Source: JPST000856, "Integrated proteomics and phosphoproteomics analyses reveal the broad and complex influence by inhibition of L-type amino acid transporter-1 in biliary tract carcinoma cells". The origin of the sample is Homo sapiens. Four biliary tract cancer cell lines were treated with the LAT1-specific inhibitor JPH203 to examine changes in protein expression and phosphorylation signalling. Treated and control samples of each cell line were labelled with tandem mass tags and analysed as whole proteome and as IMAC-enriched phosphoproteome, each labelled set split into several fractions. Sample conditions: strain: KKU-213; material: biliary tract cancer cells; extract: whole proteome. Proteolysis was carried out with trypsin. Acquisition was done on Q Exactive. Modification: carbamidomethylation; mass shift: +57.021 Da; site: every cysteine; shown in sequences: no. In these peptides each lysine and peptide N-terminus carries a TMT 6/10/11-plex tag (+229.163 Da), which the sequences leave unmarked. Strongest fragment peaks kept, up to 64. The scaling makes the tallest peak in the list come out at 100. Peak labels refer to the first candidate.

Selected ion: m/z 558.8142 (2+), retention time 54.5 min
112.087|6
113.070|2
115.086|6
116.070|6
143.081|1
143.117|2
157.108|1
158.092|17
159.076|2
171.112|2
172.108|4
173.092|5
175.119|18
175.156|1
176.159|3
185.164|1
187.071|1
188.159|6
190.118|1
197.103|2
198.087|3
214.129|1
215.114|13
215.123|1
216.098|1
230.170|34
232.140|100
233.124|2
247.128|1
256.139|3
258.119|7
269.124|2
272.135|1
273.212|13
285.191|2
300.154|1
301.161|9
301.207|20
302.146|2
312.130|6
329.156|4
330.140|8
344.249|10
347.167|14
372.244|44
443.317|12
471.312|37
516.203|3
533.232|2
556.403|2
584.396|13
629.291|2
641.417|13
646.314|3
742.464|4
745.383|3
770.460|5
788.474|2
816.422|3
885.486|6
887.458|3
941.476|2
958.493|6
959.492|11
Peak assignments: y1 = 175.119 | y2 = 232.140 | y3 = 347.167 | y5 = 533.232 | y6 = 646.314 | y7 = 745.383 | y8 = 816.422 | b1 = 301.207 | b2 = 372.244 | b3 = 471.312 | b4 = 584.396 | b5 = 641.417 | b6 = 770.460 | b7 = 885.486 | y1-H2O = 157.108 | y1-NH3 = 158.092 | y2-H2O = 214.129 | y2-NH3 = 215.114 | y3-H2O = 329.156 | y3-NH3 = 330.140 | y5-NH3 = 516.203 | y6-NH3 = 629.291 | a1 = 273.212 | a2 = 344.249 | a3 = 443.317 | a4 = 556.403 | a6 = 742.464 | internal-AV-CO = 143.117 | internal-GE-CO = 159.076 | internal-AV = 171.112 | internal-GE = 187.071 | internal-LGE = 300.154 | imm. R-NH3 = 112.087 | intact tag = 230.170
Shortlist: {"AAVLGEN[Deamidated]GR": "99%"}
Formula: C44[13C]4H82N13[15N]O16
Monoisotopic mass: 1115.6138 Da
Error: +0.1 ppm
Share of listed intensity explained: 80%
Cleavages seen: 8 of 8
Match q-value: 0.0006
Taxon: Homo sapiens
Observed mass: 1115.614 Da